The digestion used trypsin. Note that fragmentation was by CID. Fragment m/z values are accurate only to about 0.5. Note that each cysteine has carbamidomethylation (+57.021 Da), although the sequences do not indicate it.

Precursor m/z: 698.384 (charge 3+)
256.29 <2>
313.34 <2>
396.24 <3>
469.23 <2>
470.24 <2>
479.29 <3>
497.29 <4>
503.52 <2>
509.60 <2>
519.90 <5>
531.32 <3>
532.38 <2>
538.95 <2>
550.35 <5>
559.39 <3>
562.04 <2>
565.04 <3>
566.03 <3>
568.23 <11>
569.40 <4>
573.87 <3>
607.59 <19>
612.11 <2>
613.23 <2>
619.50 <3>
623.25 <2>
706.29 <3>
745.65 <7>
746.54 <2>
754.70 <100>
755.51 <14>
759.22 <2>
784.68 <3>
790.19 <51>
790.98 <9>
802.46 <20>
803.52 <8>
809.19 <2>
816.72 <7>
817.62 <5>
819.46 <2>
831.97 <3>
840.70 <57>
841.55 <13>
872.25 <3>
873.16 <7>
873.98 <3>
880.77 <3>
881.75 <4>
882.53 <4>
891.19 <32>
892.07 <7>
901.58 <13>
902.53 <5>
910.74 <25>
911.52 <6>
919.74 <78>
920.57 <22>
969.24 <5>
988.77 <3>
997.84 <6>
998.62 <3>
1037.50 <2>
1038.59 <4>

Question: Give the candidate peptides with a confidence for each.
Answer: VGVGTTAPTSALHVIGTGEVAR - 0.99

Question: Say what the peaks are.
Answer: 256.29 (b3), 313.34 (b4), 396.24 (b5-H2O), 531.32 (y5), 568.23 (b7-H2O), 569.40 (b7-H2O 13C), 607.59 (y19-H2O+++), 754.70 (y15++), 790.19 (y16++), 802.46 (y8), 803.52 (y8 13C), 840.70 (y17++), 891.19 (y18++), 901.58 (y9), 902.53 (y9 13C), 910.74 (y19-H2O++), 919.74 (y19++), 969.24 (y20++), 1038.59 (y10)

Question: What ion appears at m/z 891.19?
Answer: Ion: y18++. m/z: 891.19. Corresponds to the last 18 residues (TTAPTSALHVIGTGEVAR), charge 2+.